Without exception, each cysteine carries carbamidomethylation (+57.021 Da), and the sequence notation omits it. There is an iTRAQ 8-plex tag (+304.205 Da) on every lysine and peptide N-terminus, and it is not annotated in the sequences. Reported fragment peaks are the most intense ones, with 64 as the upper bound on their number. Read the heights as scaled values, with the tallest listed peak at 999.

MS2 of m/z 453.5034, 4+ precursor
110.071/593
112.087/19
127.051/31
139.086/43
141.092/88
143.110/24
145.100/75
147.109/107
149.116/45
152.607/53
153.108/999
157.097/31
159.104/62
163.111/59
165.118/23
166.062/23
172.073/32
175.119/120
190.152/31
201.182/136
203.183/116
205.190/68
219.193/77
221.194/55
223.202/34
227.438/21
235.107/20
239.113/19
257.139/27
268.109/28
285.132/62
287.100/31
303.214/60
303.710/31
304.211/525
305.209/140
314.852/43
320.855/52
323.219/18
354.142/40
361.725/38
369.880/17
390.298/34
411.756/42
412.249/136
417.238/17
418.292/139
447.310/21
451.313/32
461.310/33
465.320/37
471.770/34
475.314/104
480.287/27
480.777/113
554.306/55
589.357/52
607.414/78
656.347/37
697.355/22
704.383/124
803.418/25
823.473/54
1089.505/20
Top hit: LGNDFHTN[+0.9840]KR - 99%
Elemental formula: C65[13C]14H127N23[15N]2O23
Mass error: -5.6 ppm
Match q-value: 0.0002
Neutral mass: 1809.984 Da
Order taken from the database: none
Annotated peaks:
110.071/593 "Imm-H"
112.087/19 "Imm-R-NH3"
127.051/31 "none"
139.086/43 "none"
141.092/88 "none"
143.110/24 "none"
145.100/75 "none"
147.109/107 "none"
149.116/45 "none"
152.607/53 "none"
153.108/999 "none"
157.097/31 "none"
159.104/62 "none"
163.111/59 "none"
165.118/23 "none"
166.062/23 "none"
172.073/32 "none"
175.119/120 "y1"
190.152/31 "none"
201.182/136 "none"
203.183/116 "none"
205.190/68 "none"
219.193/77 "none"
221.194/55 "none"
223.202/34 "none"
227.438/21 "none"
235.107/20 "none"
239.113/19 "int. HT"
257.139/27 "int. FH-CO"
268.109/28 "none"
285.132/62 "int. FH"
287.100/31 "none"
303.214/60 "none"
303.710/31 "none"
304.211/525 "y2++"
305.209/140 "cleaved tag"
314.852/43 "none"
320.855/52 "y5+++"
323.219/18 "none"
354.142/40 "none"
361.725/38 "y3++"
369.880/17 "y6+++"
390.298/34 "a1"
411.756/42 "none"
412.249/136 "y4++"
417.238/17 "none"
418.292/139 "b1"
447.310/21 "none"
451.313/32 "none"
461.310/33 "none"
465.320/37 "none"
471.770/34 "y5-H2O++"
475.314/104 "b2"
480.287/27 "none"
480.777/113 "y5++"
554.306/55 "y6++"
589.357/52 "b3"
607.414/78 "y2"
656.347/37 "none"
697.355/22 "y9++"
704.383/124 "b4"
803.418/25 "none"
823.473/54 "y4"
1089.505/20 "none"

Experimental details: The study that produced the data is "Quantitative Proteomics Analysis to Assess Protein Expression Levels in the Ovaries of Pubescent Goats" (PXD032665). Sample origin: Capra hircus. The sample: strain: Anhui white goat; material: ovary; itraq mix: prepubertal and pubertal ovaries. Peptides were produced with trypsin as the protease. Instrument = Q Exactive HF.